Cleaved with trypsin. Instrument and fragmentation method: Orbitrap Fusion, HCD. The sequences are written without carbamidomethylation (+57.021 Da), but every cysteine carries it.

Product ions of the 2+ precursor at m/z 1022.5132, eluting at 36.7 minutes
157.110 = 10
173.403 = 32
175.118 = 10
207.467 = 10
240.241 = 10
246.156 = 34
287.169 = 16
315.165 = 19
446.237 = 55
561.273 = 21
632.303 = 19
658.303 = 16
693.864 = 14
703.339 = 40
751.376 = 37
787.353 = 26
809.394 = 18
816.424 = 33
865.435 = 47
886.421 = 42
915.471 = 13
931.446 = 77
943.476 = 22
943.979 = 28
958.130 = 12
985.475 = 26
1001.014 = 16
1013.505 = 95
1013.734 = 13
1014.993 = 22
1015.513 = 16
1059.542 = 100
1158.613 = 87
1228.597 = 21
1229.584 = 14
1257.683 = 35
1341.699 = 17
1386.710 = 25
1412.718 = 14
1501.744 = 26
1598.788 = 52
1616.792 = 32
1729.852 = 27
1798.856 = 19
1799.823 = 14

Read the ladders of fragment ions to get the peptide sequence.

From precursor m/z 1022.5132 and charge 2+, the neutral mass comes to 2043.012 Da.

y series, C-terminal residue first, counted from water plus a proton (19.018):
y1 175.118: +156.100 = R
y2 246.156: +71.038 = A
y4 446.237: +200.081 = maybe A + E; order not shown
y5 561.273: +115.036 = D
y6 632.303: +71.030 = A
y7 703.339: +71.036 = A
y8 816.424: +113.085 = L/I
y9 931.446: +115.022 = D
y10 1059.542: +128.096 = K
y11 1158.613: +99.071 = V
y12 1257.683: +99.070 = V
y13 1386.710: +129.027 = E
y14 1501.744: +115.034 = D
y16 1729.852: +228.108 = maybe D + L/I, or E + V, or M + P; order not shown
Last y ion to whole peptide (MH+): 314.17 = maybe K + W; order not shown

b ladder, read from the N-terminal end, beginning with a proton (1.007):
b? 315.165: +314.158 = maybe K + W, or Q + W; order not shown
b? 658.303: +343.138 = residues left unassigned
b? 787.353: +129.050 = E
b? 886.421: +99.068 = V
b? 985.475: +99.054 = V
b? 1228.597: +243.122 = maybe D + K, or R + S; order not shown
b? 1341.699: +113.102 = L/I
b? 1412.718: +71.019 = A
b? 1598.788: +186.070 = maybe W, or A + D, or E + G; order not shown
b? 1798.856: +200.068 = maybe A + E; order not shown
(MH+ - H2O) less the final b ion: 227.15 = maybe A + R, or K + V; order not shown

Together the steps give (314.158 Da)(228.108 Da)DEVVKDLAAD(200.068 Da)AR, with each open stretch written as its mass. Mass does not tell L from I, so L stands for either.

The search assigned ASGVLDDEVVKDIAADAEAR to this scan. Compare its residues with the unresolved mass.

- ASGV: calculated 314.159, observed 314.158
- LD: calculated 228.111, observed 228.108
- AE: calculated 200.080, observed 200.068
Peptide mass: 2043.012 Da (calculated).

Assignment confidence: 0.99
Labelled peaks: 157.110 y1-18, 175.118 y1, 246.156 y2, 287.169 a4, 315.165 b4, 446.237 y4, 561.273 y5, 632.303 y6, 658.303 b7, 693.864 y13(2+), 703.339 y7, 751.376 y14(2+), 787.353 b8, 816.424 y8, 865.435 y16(2+), 886.421 b9, 931.446 y9, 943.476 y18(2+), 943.979 y18(2+)+i, 985.475 b10, 1013.505 p-18(2+), 1059.542 y10, 1158.613 y11, 1228.597 b12, 1257.683 y12, 1341.699 b13, 1386.710 y13, 1412.718 b14, 1501.744 y14, 1598.788 b16, 1616.792 y15, 1729.852 y16, 1798.856 b18